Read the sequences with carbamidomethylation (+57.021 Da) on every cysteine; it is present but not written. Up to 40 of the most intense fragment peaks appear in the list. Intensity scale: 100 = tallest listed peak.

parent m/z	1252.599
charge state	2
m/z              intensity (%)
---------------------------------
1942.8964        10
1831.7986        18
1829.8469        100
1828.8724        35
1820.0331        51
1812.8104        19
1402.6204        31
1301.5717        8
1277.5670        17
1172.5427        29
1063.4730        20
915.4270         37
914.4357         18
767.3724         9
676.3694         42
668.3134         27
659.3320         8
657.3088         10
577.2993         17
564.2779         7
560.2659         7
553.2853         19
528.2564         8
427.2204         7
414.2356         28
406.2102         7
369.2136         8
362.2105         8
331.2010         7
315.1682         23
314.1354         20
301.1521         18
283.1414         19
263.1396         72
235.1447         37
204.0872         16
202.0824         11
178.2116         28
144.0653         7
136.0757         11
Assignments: 136.0757: imm Y; 235.1447: a2+; 263.1396: b2+; 283.1414: internal-VSN-H2O; 301.1521: internal-VSN; 314.1354: internal-PTD; 315.1682: internal-SNL; 362.2105: b3+; 406.2102: y3+; 414.2356: internal-VSNL; 427.2204: internal-LPTD; 553.2853: y4+; 657.3088: internal-PTDLTE; 659.3320: b6-NH3+; 668.3134: y5+; 676.3694: b6+; 767.3724: y6+; 914.4357: y7+; 1063.4730: y18-NH3++; 1172.5427: y9+; 1301.5717: y10+; 1402.6204: y11+
Ranked matches:
  VYVSNLPTDLTEEEFVDFMQK [very strong, 99%]
Calculated mass: 2503.1829 Da
Backbone bonds with an ion: 11 of 20
Protein: 17S U2 SnRNP complex component HTATSF1 (LOC113492464, A0A7E5VBV9)
Order not fixed by the main ion series: V1-Y2, S4-L6, P7-L10, M19-K21

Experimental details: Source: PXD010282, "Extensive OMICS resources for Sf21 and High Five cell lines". The study covers Spodoptera frugiperda and Trichoplusia ni. The protein sample was treated with trypsin for digestion. Multiply charged fragments may be listed at their singly charged m/z, since the data were charge-deconvoluted.